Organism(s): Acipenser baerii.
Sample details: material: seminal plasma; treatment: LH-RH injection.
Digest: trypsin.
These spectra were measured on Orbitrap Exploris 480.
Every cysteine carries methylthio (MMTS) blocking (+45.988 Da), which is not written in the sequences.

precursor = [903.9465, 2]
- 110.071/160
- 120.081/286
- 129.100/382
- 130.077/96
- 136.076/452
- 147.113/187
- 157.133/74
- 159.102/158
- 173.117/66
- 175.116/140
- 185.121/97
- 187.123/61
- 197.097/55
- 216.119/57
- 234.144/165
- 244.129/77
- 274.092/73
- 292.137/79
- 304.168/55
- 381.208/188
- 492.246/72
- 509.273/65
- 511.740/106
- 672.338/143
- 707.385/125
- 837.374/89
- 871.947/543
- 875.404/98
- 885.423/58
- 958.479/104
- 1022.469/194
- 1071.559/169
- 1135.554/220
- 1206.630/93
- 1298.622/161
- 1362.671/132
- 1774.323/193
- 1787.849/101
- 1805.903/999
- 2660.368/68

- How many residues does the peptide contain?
  15 residues long.

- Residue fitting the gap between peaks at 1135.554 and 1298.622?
  gap=163.068; residue=tyrosine (Y); residue mass=163.063

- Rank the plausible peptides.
  DRVTAM(ox)GQFIYQFSK
Confidence: 0.99

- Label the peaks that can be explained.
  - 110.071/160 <?>
- 120.081/286 <immonium F>
- 129.100/382 <?>
- 130.077/96 <?>
- 136.076/452 <immonium Y>
- 147.113/187 <y1>
- 157.133/74 <?>
- 159.102/158 <?>
- 173.117/66 <?>
- 175.116/140 <?>
- 185.121/97 <?>
- 187.123/61 <?>
- 197.097/55 <?>
- 216.119/57 <?>
- 234.144/165 <y2>
- 244.129/77 <?>
- 274.092/73 <?>
- 292.137/79 <?>
- 304.168/55 <?>
- 381.208/188 <y3>
- 492.246/72 <y4-NH3>
- 509.273/65 <y4>
- 511.740/106 <b9++>
- 672.338/143 <y5>
- 707.385/125 <?>
- 837.374/89 <?>
- 871.947/543 <prec-CH4SO++>
- 875.404/98 <b8>
- 885.423/58 <?>
- 958.479/104 <b9-CH4SO>
- 1022.469/194 <b9>
- 1071.559/169 <b10-CH4SO>
- 1135.554/220 <b10>
- 1206.630/93 <?>
- 1298.622/161 <b11>
- 1362.671/132 <b12-CH4SO>
- 1774.323/193 <?>
- 1787.849/101 <?>
- 1805.903/999 <?>
- 2660.368/68 <?>

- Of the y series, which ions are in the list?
  y1, y2, y3, y4 and y5.

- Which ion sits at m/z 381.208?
  The signal at m/z 381.208 is annotated y3: the last 3 residues (FSK), charge 1+.

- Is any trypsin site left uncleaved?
  missed=1; after R2.

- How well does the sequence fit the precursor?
  Compared with the calculated m/z (903.9458), the error amounts to +0.8 ppm.